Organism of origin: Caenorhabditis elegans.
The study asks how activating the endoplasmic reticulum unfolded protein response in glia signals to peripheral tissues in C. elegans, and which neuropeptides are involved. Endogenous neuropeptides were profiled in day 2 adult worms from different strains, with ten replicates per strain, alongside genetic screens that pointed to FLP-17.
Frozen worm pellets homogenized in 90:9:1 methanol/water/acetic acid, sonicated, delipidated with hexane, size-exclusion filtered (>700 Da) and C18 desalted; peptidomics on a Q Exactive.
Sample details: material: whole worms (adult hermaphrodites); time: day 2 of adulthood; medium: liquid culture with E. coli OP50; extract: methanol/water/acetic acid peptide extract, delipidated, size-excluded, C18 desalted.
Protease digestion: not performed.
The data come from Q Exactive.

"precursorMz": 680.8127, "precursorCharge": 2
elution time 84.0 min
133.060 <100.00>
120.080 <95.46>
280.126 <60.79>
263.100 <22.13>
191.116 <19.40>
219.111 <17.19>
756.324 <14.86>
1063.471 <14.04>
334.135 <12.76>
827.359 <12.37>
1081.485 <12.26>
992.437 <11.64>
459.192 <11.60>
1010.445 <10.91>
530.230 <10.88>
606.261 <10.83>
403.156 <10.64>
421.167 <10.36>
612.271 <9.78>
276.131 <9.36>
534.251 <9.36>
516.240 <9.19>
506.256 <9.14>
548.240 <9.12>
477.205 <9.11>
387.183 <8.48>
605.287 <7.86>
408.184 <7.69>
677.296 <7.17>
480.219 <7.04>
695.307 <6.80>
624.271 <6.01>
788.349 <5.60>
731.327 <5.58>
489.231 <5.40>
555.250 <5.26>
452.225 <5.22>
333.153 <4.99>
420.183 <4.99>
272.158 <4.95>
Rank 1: AFDSLAGSGFGAFN
Est. probability: 99%
Chemical formula: C62H85N15O20
Calculated monoisotopic mass: 1359.6095 Da
Mass error: +1.0 ppm
Bonds covered: 11 of 13
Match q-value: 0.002
From protein: Neuropeptide-Like Protein (nlp-15, G5EGN6)
Observed mass: 1359.611 Da
Matched peaks:
immonium F 120.08
y1 133.06
a2 191.12
b2 219.11
y2-NH3 263.10
int SLA 272.16
int FGA 276.13
y2 280.13
y3-H2O 333.15
b3 334.14
int DSLA 387.18
b4-H2O 403.16
y4 408.18
b4 421.17
a5 506.26
b5-H2O 516.24
b5 534.25
y5 555.25
b6 605.29
y6 612.27
b8-H2O 731.33
y8 756.32
b9-H2O 788.35
y9 827.36
b11-H2O 992.44
b11 1010.45
b12-H2O 1063.47
b12 1081.49